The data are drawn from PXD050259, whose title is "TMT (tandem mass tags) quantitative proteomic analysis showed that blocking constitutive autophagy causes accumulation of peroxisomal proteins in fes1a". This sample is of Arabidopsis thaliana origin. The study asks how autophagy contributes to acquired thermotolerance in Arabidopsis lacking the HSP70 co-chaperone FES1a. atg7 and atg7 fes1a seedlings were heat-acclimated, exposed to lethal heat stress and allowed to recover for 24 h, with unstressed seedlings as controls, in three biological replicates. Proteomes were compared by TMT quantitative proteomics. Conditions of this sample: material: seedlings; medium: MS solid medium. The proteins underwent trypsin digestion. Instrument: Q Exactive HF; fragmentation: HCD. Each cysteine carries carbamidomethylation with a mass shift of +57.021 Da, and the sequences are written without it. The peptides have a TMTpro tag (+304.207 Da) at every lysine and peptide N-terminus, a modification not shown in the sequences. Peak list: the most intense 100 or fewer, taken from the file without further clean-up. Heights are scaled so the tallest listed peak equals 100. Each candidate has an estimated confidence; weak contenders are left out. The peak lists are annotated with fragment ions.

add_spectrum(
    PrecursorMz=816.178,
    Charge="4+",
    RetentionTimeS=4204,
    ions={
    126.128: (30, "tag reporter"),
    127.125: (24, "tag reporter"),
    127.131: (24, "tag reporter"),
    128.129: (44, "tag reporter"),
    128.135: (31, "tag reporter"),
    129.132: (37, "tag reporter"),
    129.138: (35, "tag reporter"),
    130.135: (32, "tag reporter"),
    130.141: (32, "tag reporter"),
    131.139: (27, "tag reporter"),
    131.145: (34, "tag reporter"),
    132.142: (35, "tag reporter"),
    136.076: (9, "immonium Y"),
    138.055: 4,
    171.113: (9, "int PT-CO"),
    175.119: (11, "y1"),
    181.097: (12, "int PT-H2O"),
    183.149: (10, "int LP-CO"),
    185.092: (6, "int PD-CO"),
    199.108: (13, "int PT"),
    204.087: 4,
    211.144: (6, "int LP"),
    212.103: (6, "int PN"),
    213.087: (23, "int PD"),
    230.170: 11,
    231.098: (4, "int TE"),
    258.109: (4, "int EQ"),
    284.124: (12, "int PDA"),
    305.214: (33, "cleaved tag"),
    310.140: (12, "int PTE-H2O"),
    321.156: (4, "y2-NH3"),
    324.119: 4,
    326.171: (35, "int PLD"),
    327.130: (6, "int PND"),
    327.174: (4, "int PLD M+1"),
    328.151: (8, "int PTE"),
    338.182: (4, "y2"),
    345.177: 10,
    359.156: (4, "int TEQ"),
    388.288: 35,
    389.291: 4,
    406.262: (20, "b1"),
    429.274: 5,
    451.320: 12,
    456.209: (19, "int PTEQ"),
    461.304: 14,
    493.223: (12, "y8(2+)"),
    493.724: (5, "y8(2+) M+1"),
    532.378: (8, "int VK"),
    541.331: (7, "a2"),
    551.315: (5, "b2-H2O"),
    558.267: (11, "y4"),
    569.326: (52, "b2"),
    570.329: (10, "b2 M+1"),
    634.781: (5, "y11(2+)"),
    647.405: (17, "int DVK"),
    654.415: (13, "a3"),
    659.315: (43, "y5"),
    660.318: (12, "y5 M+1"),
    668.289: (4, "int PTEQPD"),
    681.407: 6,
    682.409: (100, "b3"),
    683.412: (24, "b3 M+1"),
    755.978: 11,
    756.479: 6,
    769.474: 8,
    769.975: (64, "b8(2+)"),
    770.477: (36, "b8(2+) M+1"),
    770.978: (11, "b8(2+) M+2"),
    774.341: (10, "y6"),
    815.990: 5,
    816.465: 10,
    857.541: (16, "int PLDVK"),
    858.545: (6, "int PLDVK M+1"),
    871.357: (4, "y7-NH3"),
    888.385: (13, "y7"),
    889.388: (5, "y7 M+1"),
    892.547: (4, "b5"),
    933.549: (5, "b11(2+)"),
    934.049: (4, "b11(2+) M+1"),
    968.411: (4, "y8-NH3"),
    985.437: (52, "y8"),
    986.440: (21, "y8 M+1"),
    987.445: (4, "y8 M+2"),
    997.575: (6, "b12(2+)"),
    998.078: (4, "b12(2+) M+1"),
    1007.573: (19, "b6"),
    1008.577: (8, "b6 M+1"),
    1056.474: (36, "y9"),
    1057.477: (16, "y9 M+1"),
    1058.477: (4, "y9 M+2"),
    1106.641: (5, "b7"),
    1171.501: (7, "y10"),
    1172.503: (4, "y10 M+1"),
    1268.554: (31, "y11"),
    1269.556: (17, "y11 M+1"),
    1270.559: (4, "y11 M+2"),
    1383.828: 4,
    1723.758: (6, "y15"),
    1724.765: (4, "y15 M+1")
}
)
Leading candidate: TYLPLDVKPTEQPDAPNDTGYYR (almost certain, 99%)
Modifications: only the fixed ones
Cleavages seen: 18 of 22
Measured neutral mass: 3260.683 Da
Residues whose order the peaks leave open: P4-L5, P9-E11, G20-Y21